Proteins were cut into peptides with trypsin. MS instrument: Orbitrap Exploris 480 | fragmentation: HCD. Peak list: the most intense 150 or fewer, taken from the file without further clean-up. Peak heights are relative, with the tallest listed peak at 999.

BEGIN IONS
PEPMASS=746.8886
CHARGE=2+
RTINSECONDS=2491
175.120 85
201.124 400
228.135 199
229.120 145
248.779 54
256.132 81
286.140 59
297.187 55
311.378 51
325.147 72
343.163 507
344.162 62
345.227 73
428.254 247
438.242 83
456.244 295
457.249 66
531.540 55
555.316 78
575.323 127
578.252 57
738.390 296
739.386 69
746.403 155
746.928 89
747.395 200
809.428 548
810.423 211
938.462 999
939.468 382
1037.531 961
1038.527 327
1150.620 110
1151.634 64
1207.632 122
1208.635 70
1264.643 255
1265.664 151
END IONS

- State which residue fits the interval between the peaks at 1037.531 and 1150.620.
  Peak-to-peak difference 113.089; matches leucine or isoleucine (L/I), residue mass 113.084.

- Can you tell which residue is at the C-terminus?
  Arginine [R].

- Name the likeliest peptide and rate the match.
  1. DLGGLVEAYTEVAR | very strong, 99%

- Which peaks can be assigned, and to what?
  * 175.120 = y1
* 345.227 = y3
* 575.323 = y5
* 738.390 = y6
* 809.428 = y7
* 938.462 = y8
* 1037.531 = y9
* 1150.620 = y10
* 1207.632 = y11
* 1264.643 = y12
* 229.120 = b2
* 286.140 = b3
* 343.163 = b4
* 456.244 = b5
* 555.316 = b6
* 325.147 = b4-H2O
* 438.242 = b5-H2O
* 201.124 = a2
* 428.254 = a5
* 228.135 = int. LGG
* 457.249 = b5 M+1
* 939.468 = y8 M+1
* 1038.527 = y9 M+1
* 1208.635 = y11 M+1